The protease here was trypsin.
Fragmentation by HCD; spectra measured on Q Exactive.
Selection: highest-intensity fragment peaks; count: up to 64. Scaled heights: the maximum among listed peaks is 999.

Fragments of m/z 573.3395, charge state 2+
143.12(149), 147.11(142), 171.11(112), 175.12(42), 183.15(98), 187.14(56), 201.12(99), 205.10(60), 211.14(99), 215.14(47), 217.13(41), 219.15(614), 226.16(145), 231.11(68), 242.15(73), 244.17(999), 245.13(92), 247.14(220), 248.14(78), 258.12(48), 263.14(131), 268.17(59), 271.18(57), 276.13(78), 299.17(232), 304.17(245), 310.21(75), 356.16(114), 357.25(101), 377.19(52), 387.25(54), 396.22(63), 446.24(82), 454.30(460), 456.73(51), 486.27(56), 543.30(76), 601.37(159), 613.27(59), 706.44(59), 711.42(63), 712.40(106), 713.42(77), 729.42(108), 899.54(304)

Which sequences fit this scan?
VFGIQFPLPK
Confidence: 0.99

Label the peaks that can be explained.
internal GI-CO (143.12), y1 (147.11), internal GI (171.11), internal PL-CO (183.15), internal FG (205.10), internal PL (211.14), internal FP-CO (217.13), a2 (219.15), y2-H2O (226.16), internal IQ (242.15), y2 (244.17), internal FP (245.13), b2 (247.14), internal QF-CO (248.14), internal QF (276.13), internal GIQ (299.17), b3 (304.17), y3 (357.25), internal FGIQ (446.24), y4 (454.30), internal IQFP (486.27), y5 (601.37), y6-NH3 (712.40), y6 (729.42), y8 (899.54)

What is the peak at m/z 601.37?
That peak, m/z 601.37, is y5: the last 5 residues (FPLPK), charge 1+.

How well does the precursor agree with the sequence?
Calc. m/z 573.3395, error 0.0 ppm.